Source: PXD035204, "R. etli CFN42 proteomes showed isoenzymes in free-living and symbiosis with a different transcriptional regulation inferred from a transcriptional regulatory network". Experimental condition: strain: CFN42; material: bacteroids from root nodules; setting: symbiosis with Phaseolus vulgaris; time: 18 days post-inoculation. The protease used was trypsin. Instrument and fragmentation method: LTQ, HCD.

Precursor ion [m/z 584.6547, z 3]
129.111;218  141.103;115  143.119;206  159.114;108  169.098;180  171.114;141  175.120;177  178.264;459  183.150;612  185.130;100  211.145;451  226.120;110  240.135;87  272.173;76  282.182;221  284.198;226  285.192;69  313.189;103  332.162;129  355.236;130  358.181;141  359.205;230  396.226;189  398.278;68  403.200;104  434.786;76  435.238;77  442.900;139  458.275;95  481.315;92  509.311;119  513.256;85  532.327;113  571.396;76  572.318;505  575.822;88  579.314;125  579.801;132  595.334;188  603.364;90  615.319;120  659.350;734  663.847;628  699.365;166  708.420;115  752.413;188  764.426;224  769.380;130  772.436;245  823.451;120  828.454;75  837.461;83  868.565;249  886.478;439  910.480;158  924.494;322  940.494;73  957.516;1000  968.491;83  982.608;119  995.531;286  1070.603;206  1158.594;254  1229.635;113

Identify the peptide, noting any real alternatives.
1. GLLAAPAYASEIHVSPR, 0.99

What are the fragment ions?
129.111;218 [unassigned]  141.103;115 [unassigned]  143.119;206 [a2]  159.114;108 [unassigned]  169.098;180 [unassigned]  171.114;141 [b2]  175.120;177 [y1]  178.264;459 [unassigned]  183.150;612 [unassigned]  185.130;100 [unassigned]  211.145;451 [unassigned]  226.120;110 [unassigned]  240.135;87 [int AAP]  272.173;76 [y2]  282.182;221 [unassigned]  284.198;226 [b3]  285.192;69 [unassigned]  313.189;103 [unassigned]  332.162;129 [int PAY]  355.236;130 [b4]  358.181;141 [unassigned]  359.205;230 [y3]  396.226;189 [unassigned]  398.278;68 [unassigned]  403.200;104 [int APAY]  434.786;76 [unassigned]  435.238;77 [unassigned]  442.900;139 [unassigned]  458.275;95 [y4]  481.315;92 [unassigned]  509.311;119 [unassigned]  513.256;85 [unassigned]  532.327;113 [unassigned]  571.396;76 [unassigned]  572.318;505 [unassigned]  575.822;88 [unassigned]  579.314;125 [unassigned]  579.801;132 [y10++]  595.334;188 [y5]  603.364;90 [unassigned]  615.319;120 [y11++]  659.350;734 [unassigned]  663.847;628 [y12++]  699.365;166 [y13++]  708.420;115 [y6]  752.413;188 [unassigned]  764.426;224 [unassigned]  769.380;130 [unassigned]  772.436;245 [unassigned]  823.451;120 [unassigned]  828.454;75 [unassigned]  837.461;83 [y7]  868.565;249 [unassigned]  886.478;439 [unassigned]  910.480;158 [unassigned]  924.494;322 [y8]  940.494;73 [unassigned]  957.516;1000 [unassigned]  968.491;83 [unassigned]  982.608;119 [unassigned]  995.531;286 [y9]  1070.603;206 [unassigned]  1158.594;254 [y10]  1229.635;113 [y11]

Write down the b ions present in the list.
b2, b3 and b4.

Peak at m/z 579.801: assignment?
Ion: y10++. m/z: 579.801. Corresponds to the last 10 residues (YASEIHVSPR), charge 2+.